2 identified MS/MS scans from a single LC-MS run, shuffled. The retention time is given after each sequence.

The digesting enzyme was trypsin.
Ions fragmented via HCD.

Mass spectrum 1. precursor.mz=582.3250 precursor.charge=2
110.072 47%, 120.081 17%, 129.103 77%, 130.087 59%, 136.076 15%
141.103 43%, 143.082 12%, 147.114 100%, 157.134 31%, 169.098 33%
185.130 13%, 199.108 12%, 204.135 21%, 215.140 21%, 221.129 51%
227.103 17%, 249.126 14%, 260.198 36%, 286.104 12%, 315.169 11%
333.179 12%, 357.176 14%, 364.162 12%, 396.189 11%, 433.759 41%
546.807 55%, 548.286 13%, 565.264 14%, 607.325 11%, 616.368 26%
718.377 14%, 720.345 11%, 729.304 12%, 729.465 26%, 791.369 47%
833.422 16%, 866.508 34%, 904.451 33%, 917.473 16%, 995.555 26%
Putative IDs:
- APEHLNELLK (confidence 99%)
Fragment ions:
mz,ion
110.072,imm H
129.103,y_1-H2O
130.087,y_1-NH3
141.103,a_2
147.114,y_1
169.098,b_2
199.108,internal-PE-CO
227.103,internal-PE
260.198,y_2
357.176,internal-LNE
364.162,internal-PEH
396.189,b_7++
433.759,y_7++
546.807,y_9++
548.286,b_5
616.368,y_5
791.369,b_7
866.508,y_7
904.451,b_8
995.555,y_8
Retention time: 26.3 min

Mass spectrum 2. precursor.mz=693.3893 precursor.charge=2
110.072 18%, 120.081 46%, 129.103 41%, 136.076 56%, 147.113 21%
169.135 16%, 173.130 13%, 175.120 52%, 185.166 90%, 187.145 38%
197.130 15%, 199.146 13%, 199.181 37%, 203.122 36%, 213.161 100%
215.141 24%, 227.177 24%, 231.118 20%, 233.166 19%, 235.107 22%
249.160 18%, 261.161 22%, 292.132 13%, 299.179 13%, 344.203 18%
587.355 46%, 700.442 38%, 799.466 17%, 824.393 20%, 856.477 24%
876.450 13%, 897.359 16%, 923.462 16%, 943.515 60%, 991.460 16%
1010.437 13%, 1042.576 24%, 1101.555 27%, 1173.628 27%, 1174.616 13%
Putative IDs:
- IVMVSGPIDDVLK (confidence 85%)
Fragment ions:
mz,ion
129.103,y_1-H2O
147.113,y_1
185.166,a_2
213.161,b_2
344.203,b_3
799.466,y_7
856.477,y_8
943.515,y_9
1042.576,y_10
1173.628,y_11
Retention time: 55.9 min